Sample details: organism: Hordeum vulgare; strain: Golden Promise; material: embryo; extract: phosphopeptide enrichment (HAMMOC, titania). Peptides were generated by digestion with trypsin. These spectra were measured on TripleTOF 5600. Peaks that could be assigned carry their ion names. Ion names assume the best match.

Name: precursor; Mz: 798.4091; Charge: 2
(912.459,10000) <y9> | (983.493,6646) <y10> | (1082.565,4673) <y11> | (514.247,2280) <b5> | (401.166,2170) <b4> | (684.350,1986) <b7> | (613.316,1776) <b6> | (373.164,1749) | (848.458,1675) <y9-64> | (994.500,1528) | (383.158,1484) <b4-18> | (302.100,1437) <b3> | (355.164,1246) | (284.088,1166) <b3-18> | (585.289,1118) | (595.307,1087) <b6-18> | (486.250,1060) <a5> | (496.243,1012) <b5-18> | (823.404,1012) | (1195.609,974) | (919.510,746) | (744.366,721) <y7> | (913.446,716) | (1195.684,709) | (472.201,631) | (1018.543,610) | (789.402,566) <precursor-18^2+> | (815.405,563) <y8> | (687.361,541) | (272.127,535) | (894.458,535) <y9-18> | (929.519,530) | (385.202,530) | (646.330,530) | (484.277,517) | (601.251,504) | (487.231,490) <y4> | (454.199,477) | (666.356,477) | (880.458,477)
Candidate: EGDVIVAPAGSIM[Oxidation]HLA
Estimated probability: 0.95
Modifications: oxidation on M13 | Error: +0.7 ppm | Matched intensity: 72% | Cleavages seen: 8 of 15 | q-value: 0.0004 | Observed mass: 1594.804 Da | Termini: one end was not made by the enzyme | Order not fixed by the main ion series: E1-D3, G10-I12, M13-A16